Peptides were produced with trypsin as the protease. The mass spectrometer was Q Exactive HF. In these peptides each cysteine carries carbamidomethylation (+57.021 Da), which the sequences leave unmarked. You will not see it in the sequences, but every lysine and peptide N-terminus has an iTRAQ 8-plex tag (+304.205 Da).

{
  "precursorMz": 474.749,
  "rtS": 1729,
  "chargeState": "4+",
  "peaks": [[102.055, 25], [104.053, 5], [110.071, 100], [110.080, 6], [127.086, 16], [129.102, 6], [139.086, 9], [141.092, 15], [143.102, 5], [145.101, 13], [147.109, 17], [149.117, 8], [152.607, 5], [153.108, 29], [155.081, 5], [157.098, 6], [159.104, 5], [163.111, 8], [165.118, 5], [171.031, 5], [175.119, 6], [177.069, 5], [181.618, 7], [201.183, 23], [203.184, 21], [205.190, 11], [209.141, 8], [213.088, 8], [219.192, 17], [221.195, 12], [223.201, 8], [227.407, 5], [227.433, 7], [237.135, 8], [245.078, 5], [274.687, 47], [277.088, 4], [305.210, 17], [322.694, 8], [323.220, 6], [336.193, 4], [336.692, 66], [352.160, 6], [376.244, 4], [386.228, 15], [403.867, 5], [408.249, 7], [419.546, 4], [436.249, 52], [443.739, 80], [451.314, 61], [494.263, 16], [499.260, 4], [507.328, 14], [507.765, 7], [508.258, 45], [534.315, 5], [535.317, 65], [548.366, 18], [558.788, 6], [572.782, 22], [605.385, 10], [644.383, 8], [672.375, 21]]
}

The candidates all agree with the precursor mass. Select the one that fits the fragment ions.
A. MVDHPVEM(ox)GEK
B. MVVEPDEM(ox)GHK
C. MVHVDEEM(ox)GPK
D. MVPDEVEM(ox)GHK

Option C: MVHVDEEM(ox)GPK.

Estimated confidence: near certain
Fragment annotation: 102.055 [immonium E]; 104.053 [immonium M]; 110.071 [immonium H]; 127.086 [int GP-CO]; 155.081 [int GP]; 237.135 [int VH]; 274.687 [y2^2]; 305.210 [cleaved tag]; 336.692 [b3^2]; 352.160 [int HVD]; 386.228 [b4^2]; 436.249 [b1]; 443.739 [b5^2]; 451.314 [y1]; 507.328 [a2]; 508.258 [b6^2]; 535.317 [b2]; 548.366 [y2]; 572.782 [b7^2]; 605.385 [y3]; 644.383 [a3]; 672.375 [b3]